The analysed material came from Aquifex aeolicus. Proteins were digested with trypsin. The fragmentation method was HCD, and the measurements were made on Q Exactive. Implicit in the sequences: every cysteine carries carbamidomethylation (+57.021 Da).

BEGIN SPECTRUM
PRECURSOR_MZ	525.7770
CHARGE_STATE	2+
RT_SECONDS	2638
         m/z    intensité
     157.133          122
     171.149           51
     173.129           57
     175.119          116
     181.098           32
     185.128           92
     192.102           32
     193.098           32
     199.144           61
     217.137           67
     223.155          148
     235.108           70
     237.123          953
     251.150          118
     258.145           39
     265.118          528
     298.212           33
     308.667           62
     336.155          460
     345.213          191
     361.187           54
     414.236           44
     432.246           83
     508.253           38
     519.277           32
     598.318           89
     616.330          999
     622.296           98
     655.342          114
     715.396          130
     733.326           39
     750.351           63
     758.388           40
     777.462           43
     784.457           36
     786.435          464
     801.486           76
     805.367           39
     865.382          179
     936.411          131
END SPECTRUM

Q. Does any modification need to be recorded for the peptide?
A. No.

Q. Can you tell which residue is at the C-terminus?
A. That is lysine (K).

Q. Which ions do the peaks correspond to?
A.
235.108 → int YA
237.123 → a2
265.118 → b2
308.667 → y6++
336.155 → b3
345.213 → y3
414.236 → y4-H2O
432.246 → y4
519.277 → y5
598.318 → y6-H2O
616.330 → y6
715.396 → y7
786.435 → y8

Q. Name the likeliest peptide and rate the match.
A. {"TYAVPSSPTK": 0.99}

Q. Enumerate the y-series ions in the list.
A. y3, y4, y5, y6, y7 and y8.

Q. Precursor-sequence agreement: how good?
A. The deviation from the calculated m/z of 525.7769 is +0.1 ppm.

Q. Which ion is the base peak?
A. At m/z 616.330 the ion is y6, which denotes the last 6 residues (PSSPTK), charge 1+.

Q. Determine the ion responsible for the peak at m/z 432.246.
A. The ion y4 gives the peak at m/z 432.246; it corresponds to the last 4 residues (SPTK), charge 1+.